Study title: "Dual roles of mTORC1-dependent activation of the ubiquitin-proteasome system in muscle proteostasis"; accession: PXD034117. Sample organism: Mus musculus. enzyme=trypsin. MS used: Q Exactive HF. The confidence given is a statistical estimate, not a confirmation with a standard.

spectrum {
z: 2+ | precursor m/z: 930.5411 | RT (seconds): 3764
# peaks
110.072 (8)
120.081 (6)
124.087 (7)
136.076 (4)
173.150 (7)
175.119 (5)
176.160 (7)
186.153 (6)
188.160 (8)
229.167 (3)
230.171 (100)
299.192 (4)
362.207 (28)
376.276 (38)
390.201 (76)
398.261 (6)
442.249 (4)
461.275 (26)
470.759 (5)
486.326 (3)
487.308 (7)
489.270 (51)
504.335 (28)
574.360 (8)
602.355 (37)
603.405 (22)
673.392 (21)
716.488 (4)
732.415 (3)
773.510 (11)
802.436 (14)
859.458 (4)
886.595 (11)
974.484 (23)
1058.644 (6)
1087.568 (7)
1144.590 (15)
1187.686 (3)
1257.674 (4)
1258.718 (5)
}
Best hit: [TMT6plex]-C[Carbamidomethyl]VIAEGDLGIVQK[TMT6plex]
Confidence: high
Molecular formula: C76[13C]8H144N18[15N]2O24S
Theoretical neutral mass: 1859.0592 Da
Explained intensity: 87%
Backbone bonds with an ion: 12 of 12
From protein: 3'(2'),5'-bisphosphate nucleotidase 1 (Bpnt1, Q9Z0S1)
Measured neutral mass: 1859.068 Da
Residues whose order the peaks leave open: none
Matched peaks: tag ion at 230.17 | a1 at 362.21 | y1 at 376.28 | b1 at 390.20 | a2 at 461.28 | y2-18 at 486.33 | y2-17 at 487.31 | b2 at 489.27 | y2 at 504.34 | a3 at 574.36 | b3 at 602.36 | y3 at 603.41 | b4 at 673.39 | y4 at 716.49 | y5 at 773.51 | b5 at 802.44 | b6 at 859.46 | y6 at 886.60 | b7 at 974.48 | y8 at 1058.64 | b8 at 1087.57 | b9 at 1144.59 | y9 at 1187.69 | b10 at 1257.67 | y10 at 1258.72